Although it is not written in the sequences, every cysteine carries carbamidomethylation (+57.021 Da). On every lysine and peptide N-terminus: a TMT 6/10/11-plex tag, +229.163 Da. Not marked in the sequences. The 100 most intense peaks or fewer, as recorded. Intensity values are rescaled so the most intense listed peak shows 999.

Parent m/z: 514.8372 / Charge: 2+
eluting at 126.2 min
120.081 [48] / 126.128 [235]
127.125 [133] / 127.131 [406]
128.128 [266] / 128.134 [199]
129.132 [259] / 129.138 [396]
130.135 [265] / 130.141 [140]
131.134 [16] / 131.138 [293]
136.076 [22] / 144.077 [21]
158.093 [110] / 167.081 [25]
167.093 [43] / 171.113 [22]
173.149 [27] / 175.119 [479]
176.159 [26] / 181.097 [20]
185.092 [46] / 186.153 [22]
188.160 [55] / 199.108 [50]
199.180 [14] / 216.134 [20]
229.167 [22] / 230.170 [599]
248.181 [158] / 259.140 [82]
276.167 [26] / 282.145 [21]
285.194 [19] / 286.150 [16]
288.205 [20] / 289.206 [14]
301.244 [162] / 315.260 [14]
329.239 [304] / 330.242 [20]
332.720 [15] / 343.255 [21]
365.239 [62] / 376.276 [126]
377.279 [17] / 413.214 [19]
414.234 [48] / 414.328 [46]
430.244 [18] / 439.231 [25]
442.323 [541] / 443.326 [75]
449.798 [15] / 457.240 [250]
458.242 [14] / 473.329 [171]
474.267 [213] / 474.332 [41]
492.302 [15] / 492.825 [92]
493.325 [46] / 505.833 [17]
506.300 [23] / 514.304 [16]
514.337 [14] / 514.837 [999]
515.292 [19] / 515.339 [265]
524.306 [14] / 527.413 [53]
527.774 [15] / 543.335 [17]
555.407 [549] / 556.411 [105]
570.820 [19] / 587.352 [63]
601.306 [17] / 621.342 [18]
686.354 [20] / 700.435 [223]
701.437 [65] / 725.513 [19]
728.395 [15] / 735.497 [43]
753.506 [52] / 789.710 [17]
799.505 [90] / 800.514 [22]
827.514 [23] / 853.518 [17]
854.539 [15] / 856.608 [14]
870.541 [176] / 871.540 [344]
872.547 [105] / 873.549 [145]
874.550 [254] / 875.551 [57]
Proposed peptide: VLIPTTR - 85%
Modified residues: only the fixed ones
Cleavages seen: 5 of 6
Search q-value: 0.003
Taxon: Homo sapiens
What each peak is: 126.128 is tag reporter, 127.125 is tag reporter, 127.131 is tag reporter, 128.128 is tag reporter, 128.134 is tag reporter, 129.132 is tag reporter, 129.138 is tag reporter, 130.135 is tag reporter, 130.141 is tag reporter, 131.134 is tag reporter, 131.138 is tag reporter, 158.093 is y1-17, 171.113 is internal PT-28, 175.119 is y1, 181.097 is internal PT-18, 199.108 is internal PT, 230.170 is tag ion, 259.140 is y2-17, 276.167 is y2, 301.244 is a1, 329.239 is b1, 330.242 is b1 M+1, 414.328 is a2, 442.323 is b2, 443.326 is b2 M+1, 457.240 is y4-17, 458.242 is y4-17 M+1, 474.267 is y4, 505.833 is precursor-18^2, 514.837 is precursor^2, 515.339 is precursor^2 M+1, 527.413 is a3, 555.407 is b3, 556.411 is b3 M+1, 587.352 is y5, 700.435 is y6, 701.437 is y6 M+1, 725.513 is a5, 735.497 is b5-18, 753.506 is b5

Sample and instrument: Species of origin: Homo sapiens. Sample conditions: material: lung tissue; clinical group: never-smoker lung adenocarcinoma without EGFR or ALK alteration; extract: tryptic peptides, high-pH reversed-phase fraction, global proteome; fraction: 21. Enzyme: trypsin. Instrument and fragmentation method: Q Exactive, HCD.